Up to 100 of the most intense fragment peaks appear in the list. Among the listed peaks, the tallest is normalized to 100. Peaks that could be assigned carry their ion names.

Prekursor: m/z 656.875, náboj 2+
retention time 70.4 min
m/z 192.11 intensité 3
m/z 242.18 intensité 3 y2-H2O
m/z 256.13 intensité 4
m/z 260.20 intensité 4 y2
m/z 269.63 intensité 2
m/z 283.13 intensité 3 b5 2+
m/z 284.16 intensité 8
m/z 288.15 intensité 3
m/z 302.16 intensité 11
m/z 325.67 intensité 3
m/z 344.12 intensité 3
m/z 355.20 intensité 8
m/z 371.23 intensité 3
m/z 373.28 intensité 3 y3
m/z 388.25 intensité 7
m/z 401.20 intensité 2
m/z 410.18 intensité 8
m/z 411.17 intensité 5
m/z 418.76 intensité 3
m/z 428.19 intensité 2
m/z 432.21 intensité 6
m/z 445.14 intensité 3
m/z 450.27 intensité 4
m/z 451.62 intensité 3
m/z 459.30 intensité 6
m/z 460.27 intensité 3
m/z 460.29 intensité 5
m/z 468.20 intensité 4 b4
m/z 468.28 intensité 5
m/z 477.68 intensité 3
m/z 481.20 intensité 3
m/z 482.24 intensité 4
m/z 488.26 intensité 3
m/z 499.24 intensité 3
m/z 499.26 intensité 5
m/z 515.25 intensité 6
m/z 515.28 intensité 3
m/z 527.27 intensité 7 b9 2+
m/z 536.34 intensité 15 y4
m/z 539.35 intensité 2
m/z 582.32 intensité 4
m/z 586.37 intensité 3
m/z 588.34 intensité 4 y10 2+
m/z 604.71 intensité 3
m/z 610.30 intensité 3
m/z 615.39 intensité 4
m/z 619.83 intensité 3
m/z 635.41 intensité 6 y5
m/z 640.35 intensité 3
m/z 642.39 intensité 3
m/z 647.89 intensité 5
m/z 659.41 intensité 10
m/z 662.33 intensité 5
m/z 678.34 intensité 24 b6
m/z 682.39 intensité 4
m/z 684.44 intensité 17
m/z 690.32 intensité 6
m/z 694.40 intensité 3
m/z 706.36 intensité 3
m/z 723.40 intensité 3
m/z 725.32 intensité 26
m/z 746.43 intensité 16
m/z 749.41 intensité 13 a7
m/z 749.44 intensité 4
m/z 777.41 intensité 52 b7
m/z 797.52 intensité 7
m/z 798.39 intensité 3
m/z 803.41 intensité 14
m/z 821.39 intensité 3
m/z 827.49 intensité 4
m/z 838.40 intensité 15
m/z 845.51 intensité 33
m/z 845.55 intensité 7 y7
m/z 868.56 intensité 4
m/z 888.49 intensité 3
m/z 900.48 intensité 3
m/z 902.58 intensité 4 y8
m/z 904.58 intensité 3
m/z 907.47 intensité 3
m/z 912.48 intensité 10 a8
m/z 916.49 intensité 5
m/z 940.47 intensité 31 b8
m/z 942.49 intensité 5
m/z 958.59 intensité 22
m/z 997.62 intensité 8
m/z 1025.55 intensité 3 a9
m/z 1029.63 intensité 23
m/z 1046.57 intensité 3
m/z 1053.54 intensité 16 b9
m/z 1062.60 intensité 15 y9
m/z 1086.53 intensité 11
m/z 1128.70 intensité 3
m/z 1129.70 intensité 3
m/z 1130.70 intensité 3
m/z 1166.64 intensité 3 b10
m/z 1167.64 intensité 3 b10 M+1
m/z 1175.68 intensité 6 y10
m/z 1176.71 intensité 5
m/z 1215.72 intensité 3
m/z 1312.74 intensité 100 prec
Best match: HLC(+57.02)GPLVYLLK, high, 99%
PTMs: carbamidomethylation on C3
Theoretical neutral mass: 1311.7373 Da
Explained intensity: 43%
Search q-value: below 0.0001
Stretches of unproven order: none

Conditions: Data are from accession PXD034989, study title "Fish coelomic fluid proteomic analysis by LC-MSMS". Proteins were proteolysed with trypsin. The mass spectrometer was timsTOF Pro.